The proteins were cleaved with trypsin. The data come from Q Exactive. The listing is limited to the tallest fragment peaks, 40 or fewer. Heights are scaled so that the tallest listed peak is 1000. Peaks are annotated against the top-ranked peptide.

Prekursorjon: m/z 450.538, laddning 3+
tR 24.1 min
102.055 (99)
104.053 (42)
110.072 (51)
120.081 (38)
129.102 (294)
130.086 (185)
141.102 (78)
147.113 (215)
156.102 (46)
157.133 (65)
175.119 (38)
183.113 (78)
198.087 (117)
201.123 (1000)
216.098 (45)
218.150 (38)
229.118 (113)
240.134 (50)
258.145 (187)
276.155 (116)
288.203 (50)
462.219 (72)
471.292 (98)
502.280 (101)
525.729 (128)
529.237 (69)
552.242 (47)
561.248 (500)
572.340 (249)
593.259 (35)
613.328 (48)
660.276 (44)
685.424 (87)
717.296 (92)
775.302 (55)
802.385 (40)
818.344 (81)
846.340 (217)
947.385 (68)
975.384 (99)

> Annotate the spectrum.
y(1)+ = 147.113; y(2)+ = 276.155; y(4)+ = 462.219; y(5)+ = 593.259; y(9)++ = 525.729; y(10)++ = 561.248; b(2)+ = 229.118; y(1)-H2O+ = 129.102; y(1)-NH3+ = 130.086; y(2)-H2O+ = 258.145; y(10)-H2O++ = 552.242; a(2)+ = 201.123; imm. E = 102.055; imm. M = 104.053

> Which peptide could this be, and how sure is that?
DLAGRDEMGEEK
Match confidence: 0.99
Further peaks fit a co-eluting peptide: GSAITGPVAK (2+), giving b(3)+ = 216.098; y(2)+ = 218.150; y(5)+ = 471.292; y(6)+ = 572.340; y(7)+ = 685.424